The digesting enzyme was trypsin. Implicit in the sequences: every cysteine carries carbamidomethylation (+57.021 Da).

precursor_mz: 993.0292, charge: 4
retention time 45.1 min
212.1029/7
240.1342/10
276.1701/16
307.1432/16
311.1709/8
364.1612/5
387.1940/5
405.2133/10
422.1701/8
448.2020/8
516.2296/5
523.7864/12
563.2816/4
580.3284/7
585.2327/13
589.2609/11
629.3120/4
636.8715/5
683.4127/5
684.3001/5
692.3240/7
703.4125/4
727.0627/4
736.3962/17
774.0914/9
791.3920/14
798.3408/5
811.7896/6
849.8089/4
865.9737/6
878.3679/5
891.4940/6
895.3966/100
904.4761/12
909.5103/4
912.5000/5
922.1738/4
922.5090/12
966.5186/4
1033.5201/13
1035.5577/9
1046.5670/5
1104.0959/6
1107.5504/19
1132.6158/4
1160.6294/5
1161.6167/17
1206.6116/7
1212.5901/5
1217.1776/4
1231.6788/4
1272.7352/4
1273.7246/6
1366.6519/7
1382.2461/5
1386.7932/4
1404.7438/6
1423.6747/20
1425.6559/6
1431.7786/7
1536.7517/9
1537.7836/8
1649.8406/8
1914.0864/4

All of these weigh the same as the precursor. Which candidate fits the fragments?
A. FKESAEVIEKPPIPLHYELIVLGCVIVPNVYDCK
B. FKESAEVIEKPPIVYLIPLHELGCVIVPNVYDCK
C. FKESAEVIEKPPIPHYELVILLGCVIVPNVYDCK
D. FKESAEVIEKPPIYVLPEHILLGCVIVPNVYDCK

Best fit: D
How many b and y ions does each candidate match? 26 for A, 28 for B, 31 for C and 34 for D.

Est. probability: 0.99
Fragment ions: internal PN (212.1029); b2 (276.1701); y2 (307.1432); internal VPN (311.1709); internal PEH (364.1612); b7-H2O^2 (387.1940); b3 (405.2133); y3 (422.1701); y7^2 (448.2020); b5 (563.2816); y4 (585.2327); internal PNVYD (589.2609); internal PPIYVL (683.4127); y5 (684.3001); b6 (692.3240); internal PEHILL (703.4125); b19^3 (736.3962); b20^3 (774.0914); b7 (791.3920); y6 (798.3408); b21^3 (811.7896); b15^2 (865.9737); y7-NH3 (878.3679); y7 (895.3966); b8 (904.4761); b16^2 (922.5090); b9 (1033.5201); b18^2 (1035.5577); b19^2 (1104.0959); y9 (1107.5504); b20^2 (1160.6294); b10 (1161.6167); y10 (1206.6116); b21^2 (1217.1776); b22^2 (1273.7246); y11 (1366.6519); b24^2 (1382.2461); y24^2 (1404.7438); y12 (1423.6747); b25^2 (1431.7786); y13 (1536.7517); y14 (1649.8406)